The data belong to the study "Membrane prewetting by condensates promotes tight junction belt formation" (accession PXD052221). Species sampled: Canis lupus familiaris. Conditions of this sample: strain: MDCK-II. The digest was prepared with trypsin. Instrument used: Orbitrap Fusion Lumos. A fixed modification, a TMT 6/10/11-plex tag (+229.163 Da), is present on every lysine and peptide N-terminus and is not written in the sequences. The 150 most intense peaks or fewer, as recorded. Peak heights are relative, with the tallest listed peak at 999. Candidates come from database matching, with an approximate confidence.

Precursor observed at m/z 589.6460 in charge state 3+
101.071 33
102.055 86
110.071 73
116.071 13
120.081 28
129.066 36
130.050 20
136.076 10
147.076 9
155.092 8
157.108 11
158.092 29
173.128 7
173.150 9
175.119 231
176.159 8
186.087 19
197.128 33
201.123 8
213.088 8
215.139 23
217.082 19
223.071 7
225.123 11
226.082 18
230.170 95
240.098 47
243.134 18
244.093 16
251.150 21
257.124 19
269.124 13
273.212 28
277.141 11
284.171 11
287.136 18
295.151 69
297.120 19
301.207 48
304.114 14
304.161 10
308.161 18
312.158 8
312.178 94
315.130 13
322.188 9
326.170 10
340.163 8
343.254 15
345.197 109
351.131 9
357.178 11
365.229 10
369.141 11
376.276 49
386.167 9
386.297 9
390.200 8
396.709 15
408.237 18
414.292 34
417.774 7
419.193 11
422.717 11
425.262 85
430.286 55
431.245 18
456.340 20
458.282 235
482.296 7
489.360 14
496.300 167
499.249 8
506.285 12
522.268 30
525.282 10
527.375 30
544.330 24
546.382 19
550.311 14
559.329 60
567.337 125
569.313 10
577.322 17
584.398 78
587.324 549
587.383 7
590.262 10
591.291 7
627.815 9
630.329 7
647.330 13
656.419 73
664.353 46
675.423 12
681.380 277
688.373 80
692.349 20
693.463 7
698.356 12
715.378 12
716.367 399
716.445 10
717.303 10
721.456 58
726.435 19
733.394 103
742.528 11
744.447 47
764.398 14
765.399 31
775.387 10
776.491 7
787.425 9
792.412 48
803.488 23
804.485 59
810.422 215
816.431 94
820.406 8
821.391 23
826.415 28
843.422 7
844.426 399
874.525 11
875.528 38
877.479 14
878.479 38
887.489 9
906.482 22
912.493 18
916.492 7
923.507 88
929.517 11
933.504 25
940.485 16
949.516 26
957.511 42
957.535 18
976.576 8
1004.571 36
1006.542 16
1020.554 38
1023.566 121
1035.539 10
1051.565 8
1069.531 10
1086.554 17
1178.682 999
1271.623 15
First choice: DLEEQLENAALHR
Confidence: 0.99
Alternative assignments: -
Mods: only the fixed ones
Calculated monoisotopic mass: 1765.9162 Da
Matched intensity: 59%
Cleavages seen: 12 of 12
Source protein: Shootin-1 (SHTN1, A0A8C0TV22)
Protein's organism: Canis lupus
Fragment annotation:
m/z 101.071: imm. Q
m/z 102.055: imm. E
m/z 110.071: imm. H
m/z 157.108: y1-H2O+
m/z 158.092: y1-NH3+
m/z 175.119: y1+
m/z 186.087: int NA
m/z 215.139: int LE-CO
m/z 225.123: int LE-H2O
m/z 226.082: int EN-H2O
m/z 230.170: cleaved tag
m/z 243.134: int LE
m/z 244.093: int EN
m/z 251.150: int LH
m/z 257.124: int NAA
m/z 284.171: y5++
m/z 295.151: y2-NH3+
m/z 297.120: int ENA-H2O
m/z 312.178: y2+
m/z 315.130: int ENA
m/z 322.188: int ALH
m/z 345.197: b1+
m/z 357.178: int LEN
m/z 386.167: int ENAA
m/z 396.709: y7-H2O++
m/z 408.237: y3-NH3+
m/z 425.262: y3+
m/z 430.286: a2+
m/z 458.282: b2+
m/z 496.300: y4+
m/z 550.311: y5-NH3+
m/z 559.329: a3+
m/z 567.337: y5+
m/z 569.313: b3-H2O+
m/z 587.324: b3+
m/z 664.353: y6-NH3+
m/z 681.380: y6+
m/z 688.373: a4+
m/z 698.356: b4-H2O+
m/z 716.367: b4+
m/z 792.412: y7-H2O+
m/z 810.422: y7+
m/z 816.431: a5+
m/z 826.415: b5-H2O+
m/z 844.426: b5+
m/z 906.482: y8-NH3+
m/z 923.507: y8+
m/z 929.517: a6+
m/z 940.485: b6-NH3+
m/z 957.511: b6+
m/z 1051.565: y9+
m/z 1069.531: b7-NH3+
m/z 1086.554: b7+
m/z 1271.623: b9+